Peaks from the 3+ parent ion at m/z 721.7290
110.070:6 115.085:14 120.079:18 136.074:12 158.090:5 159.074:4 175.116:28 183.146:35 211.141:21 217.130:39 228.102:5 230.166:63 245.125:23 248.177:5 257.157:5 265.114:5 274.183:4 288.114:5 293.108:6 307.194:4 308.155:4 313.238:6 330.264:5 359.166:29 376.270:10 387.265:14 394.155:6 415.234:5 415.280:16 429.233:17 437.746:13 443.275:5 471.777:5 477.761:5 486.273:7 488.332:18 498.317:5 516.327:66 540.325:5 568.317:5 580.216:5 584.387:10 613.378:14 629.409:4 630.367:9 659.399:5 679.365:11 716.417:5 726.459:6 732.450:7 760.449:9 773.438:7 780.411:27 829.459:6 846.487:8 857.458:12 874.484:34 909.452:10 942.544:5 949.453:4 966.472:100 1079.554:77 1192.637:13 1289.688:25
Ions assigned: 120.079 = immonium F, 136.074 = immonium Y, 158.090 = y1-17, 159.074 = b2, 175.116 = y1, 183.146 = PL-28 internal, 211.141 = PL internal, 217.130 = PF-28 internal, 230.166 = cleaved tag, 245.125 = PF internal, 257.157 = y2-17, 265.114 = TY internal, 274.183 = y2, 288.114 = GET internal, 293.108 = YE internal, 307.194 = b4^2, 359.166 = PFN internal, 387.265 = y3, 394.155 = ETY internal, 415.280 = GK(tmt) internal, 429.233 = b6-17^2, 437.746 = b6^2, 477.761 = b7-17^2, 486.273 = b7^2, 488.332 = a3, 498.317 = b3-18, 516.327 = b3, 613.378 = b4, 659.399 = GK(tmt)PF internal, 679.365 = y5, 716.417 = K(tmt)PFN internal, 732.450 = a5, 760.449 = b5, 780.411 = y6, 846.487 = a6, 857.458 = b6-17, 874.484 = b6, 909.452 = y7, 949.453 = y8-17, 966.472 = y8, 1079.554 = y9, 1192.637 = y10, 1289.688 = y11
Shortlist: {"TGK(tmt)PFNPLLGETYELVR": "secure, 99%"}
Modifications: a TMT 6/10/11-plex tag on K3 | Theoretical neutral mass: 2162.1938 Da | Share of listed intensity explained: 86% | Bonds covered: 14 of 16 | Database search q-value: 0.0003 | Protein: Oxysterol-binding protein-related protein 1 (Osbpl1a, Q91XL9) | Organism: Mus musculus | Neutral mass: 2162.165 Da | Stretches of unproven order: T1-G2, Y13-E14

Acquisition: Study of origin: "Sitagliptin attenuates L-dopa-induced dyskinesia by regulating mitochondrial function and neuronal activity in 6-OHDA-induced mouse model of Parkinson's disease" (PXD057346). The sample analysed here came from Mus musculus. Sample conditions: run type: fraction series; material: striatum; mixed conditions: vehicle + L-dopa and sitagliptin + L-dopa; fraction: fraction 05. The sample was digested using trypsin. How were the spectra acquired? On Orbitrap Exploris 240, using HCD.